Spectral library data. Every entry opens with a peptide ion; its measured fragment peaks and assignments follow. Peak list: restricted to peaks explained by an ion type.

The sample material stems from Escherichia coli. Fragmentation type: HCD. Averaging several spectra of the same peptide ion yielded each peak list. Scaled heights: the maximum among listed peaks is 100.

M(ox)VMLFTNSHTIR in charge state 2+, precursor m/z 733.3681
104.053 11 M immonium
110.072 17 H immonium
120.081 14 F immonium
175.120 34 y1
183.113 11 b2-CH4SO
217.137 10 internal ML-CO
219.117 100 a2
245.132 7 internal ML
247.111 75 b2
288.203 12 y2
314.153 17 b3-CH4SO
378.152 90 b3
389.250 13 y3
427.239 11 b4-CH4SO
488.253 8 y8^2
491.236 16 b4
526.311 11 y4
544.796 8 y9^2
610.316 23 y10^2
613.345 13 y5
701.365 27 precursor-CH4SO^2
724.367 15 precursor-H2O^2
727.384 22 y6
828.433 63 y7
975.502 94 y8
1088.585 64 y9
1219.626 72 y10
Conf.: 0.99

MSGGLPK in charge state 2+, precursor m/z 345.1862
101.108 2 K immonium
104.053 61 M immonium
129.102 22 y1-H2O
130.086 7 y1-NH3
143.118 29 internal GL-CO
147.113 16 y1
171.113 4 internal GL
191.085 17 a2
202.082 7 internal SGG
219.080 6 b2
226.155 17 y2-H2O
228.134 5 internal GGL
244.165 100 y2
270.660 3 y6-H2O^2
315.166 4 internal SGGL
357.251 2 y3
414.271 4 y4
471.293 21 y5
540.313 2 y6-H2O
558.324 57 y6
Conf.: 0.99

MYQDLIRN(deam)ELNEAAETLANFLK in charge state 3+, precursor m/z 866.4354
228.134 9 internal LN
229.118 4 internal DL
260.197 13 y2
267.116 100 a2
292.129 10 internal YQ
295.111 27 b2
315.130 10 internal NEA
333.155 6 internal ANF
407.157 9 internal YQD
407.265 13 y3
423.169 9 b3
521.309 25 y4
538.195 12 b4
582.769 5 b9^2
592.346 47 y5
651.282 7 b5
696.337 8 b11^2
705.430 30 y6
760.856 18 b12^2
806.476 64 y7
920.467 21 b7
935.518 65 y8
974.012 8 y17^2
1006.557 87 y9
1035.497 16 b8
1077.593 47 y10
1088.067 18 y19^2
1143.588 13 y20-NH3^2
1152.097 21 y20^2
1164.536 40 b9
1206.637 15 y11
1233.635 8 y21^2
1277.623 28 b10
1320.684 10 y12
1391.671 14 b11
1520.709 10 b12
1591.745 6 b13
Conf.: 0.99